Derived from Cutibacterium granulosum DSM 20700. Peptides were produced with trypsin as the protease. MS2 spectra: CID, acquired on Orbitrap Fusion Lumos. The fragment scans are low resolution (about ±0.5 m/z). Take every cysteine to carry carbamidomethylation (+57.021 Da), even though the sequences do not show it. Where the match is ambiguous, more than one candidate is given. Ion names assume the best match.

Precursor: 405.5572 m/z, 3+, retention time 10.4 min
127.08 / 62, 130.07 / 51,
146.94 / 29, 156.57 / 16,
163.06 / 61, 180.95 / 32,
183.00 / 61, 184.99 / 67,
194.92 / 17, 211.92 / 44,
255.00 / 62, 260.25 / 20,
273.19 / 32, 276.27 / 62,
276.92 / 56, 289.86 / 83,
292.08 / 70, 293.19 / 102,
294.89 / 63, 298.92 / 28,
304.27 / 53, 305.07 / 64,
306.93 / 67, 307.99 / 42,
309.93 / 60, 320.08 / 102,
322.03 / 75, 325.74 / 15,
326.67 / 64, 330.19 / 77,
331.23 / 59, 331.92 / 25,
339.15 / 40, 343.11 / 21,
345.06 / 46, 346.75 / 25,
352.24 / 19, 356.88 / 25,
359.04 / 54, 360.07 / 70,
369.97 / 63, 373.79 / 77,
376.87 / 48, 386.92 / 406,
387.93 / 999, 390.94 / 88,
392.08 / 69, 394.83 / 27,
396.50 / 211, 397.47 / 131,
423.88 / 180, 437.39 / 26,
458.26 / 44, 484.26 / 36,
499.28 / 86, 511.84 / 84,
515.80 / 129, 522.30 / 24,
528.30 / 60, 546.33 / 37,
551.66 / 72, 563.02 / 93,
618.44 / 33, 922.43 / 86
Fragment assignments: 146.94 [y1], 184.99 [b2], 322.03 [b3], 387.93 [y3], 515.80 [y9++], 522.30 [b5], 546.33 [y5], 922.43 [b9-H2O]
Leading candidate: LAHEAM(ox)ASLKK
Match confidence: 95%
PTMs: oxidation on M6
Molecular formula: C52H91N15O16S
Theoretical neutral mass: 1213.6489 Da
Mass error: +0.7 ppm
Intensity explained: 28%
Protein match: Succinate--CoA ligase [ADP-forming] subunit alpha (sucD, U1EX27)
Position in protein: 287-297
Taxon: Cutibacterium granulosum